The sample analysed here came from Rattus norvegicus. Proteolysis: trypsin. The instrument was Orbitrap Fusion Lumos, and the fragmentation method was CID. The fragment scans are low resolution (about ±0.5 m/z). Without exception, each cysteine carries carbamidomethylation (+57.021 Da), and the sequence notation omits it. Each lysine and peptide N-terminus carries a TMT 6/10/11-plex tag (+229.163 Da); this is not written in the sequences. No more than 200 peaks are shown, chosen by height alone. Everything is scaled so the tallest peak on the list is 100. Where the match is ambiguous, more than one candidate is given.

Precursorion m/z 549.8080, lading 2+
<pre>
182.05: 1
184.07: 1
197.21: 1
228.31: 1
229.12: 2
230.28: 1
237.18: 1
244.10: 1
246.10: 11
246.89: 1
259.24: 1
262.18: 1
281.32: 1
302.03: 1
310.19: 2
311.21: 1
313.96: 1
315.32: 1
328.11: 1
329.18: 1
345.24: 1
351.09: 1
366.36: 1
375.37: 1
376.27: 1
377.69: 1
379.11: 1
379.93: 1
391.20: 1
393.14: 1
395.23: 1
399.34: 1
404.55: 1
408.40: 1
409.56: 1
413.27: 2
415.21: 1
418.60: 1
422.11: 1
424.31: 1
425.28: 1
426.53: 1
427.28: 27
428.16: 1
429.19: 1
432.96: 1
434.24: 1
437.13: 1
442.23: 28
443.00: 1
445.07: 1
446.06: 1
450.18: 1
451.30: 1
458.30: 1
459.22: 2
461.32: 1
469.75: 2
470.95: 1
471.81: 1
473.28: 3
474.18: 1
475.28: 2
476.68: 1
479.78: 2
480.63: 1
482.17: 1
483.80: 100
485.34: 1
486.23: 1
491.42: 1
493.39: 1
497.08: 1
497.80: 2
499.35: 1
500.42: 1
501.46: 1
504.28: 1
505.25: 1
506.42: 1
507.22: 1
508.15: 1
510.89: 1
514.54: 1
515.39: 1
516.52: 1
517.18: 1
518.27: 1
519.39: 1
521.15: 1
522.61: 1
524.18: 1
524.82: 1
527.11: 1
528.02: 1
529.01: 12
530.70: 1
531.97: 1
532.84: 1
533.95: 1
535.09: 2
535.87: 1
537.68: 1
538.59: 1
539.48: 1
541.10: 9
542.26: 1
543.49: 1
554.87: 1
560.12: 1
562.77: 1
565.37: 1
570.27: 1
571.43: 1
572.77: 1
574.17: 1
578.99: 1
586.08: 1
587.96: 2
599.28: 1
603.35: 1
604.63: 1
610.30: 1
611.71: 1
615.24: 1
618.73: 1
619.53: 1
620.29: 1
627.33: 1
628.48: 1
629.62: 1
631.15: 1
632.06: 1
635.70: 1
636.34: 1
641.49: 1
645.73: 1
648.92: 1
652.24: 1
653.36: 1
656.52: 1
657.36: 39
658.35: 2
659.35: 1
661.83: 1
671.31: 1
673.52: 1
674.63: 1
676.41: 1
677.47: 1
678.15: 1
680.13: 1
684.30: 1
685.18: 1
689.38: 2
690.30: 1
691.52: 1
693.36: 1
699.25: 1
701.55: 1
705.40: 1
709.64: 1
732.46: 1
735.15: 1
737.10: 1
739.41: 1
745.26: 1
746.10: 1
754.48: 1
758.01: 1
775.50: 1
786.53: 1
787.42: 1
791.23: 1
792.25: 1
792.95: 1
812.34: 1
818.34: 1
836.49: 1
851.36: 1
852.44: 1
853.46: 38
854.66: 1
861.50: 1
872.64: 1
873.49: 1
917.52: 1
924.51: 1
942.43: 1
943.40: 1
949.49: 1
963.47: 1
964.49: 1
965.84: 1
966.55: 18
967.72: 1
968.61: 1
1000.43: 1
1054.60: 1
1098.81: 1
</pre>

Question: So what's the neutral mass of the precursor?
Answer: 1097.601 Da, which is the difference m/z − 1.00728 multiplied by 2.

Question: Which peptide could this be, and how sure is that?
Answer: GQNQPVLN
Confidence in the match: 99%
Lower-ranked matches: none in contention

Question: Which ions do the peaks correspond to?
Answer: 246.10 = y2+ | 442.23 = y4+ | 541.10 = prec-H2O++ | 657.36 = b4+ | 658.35 = b4+ M+1 | 853.46 = b6+ | 854.66 = b6+ M+1 | 966.55 = b7+ | 967.72 = b7+ M+1

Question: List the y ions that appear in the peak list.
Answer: y2 and y4.

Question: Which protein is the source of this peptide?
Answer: Carbamoyl-phosphate synthase [ammonia], mitochondrial (Cps1, P07756), residues 317 to 324.

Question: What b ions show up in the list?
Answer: b4, b6 and b7.

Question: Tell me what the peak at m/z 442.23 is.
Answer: The peak at m/z 442.23 is the ion y4+, which here means the last 4 residues (PVLN), charge 1+.